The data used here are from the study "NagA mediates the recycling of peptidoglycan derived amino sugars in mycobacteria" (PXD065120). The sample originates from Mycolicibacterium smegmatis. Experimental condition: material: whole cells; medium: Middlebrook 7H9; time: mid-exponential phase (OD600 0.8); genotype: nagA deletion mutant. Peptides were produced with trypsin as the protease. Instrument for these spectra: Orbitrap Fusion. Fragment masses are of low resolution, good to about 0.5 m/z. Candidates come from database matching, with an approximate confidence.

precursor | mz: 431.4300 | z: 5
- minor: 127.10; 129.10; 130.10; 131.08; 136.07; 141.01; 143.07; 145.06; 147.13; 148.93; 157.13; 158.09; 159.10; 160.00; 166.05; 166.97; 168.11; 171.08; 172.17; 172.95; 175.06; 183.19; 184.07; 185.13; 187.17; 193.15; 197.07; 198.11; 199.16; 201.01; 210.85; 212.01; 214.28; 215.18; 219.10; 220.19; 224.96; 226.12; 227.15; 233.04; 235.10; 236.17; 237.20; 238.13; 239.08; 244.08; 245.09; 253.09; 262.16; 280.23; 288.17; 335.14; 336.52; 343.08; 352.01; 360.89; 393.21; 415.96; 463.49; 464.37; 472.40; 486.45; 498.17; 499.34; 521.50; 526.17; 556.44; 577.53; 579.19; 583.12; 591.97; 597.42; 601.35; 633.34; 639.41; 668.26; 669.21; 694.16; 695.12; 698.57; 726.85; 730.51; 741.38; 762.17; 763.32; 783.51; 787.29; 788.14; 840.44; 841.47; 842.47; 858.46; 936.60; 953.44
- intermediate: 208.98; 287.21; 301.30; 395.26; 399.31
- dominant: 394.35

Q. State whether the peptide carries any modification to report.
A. No, none.

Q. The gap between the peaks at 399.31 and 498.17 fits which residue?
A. Peak-to-peak difference 98.86; matches valine (V), residue mass 99.07.

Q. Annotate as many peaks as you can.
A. 147.13 y1+ +K, 262.16 y2+ +D, 399.31 y3+ +H, 498.17 y4+ +V, 597.42 y5+ +V, 668.26 y6+ +A, 840.44 y8+ +GD, 393.21 b3+ +RVH, 464.37 b4+ +A, 601.35 b5+ +H, 301.30 b5++, 787.29 b7+ +AD, 394.35 b7++, 858.46 b8+ +A, 486.45 b9++ +I, 499.34 y4+ isotope, 669.21 y6+ isotope, 788.14 b7+ isotope

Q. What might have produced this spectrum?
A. RVHAHADAIASALGDAVVHDK
Chance of being right: 0.99
Alternatives: none close

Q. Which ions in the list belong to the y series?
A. y1, y2, y3, y4, y5, y6 and y8.

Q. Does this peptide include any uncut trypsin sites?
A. The enzyme failed to cut after R1, giving a count of 1.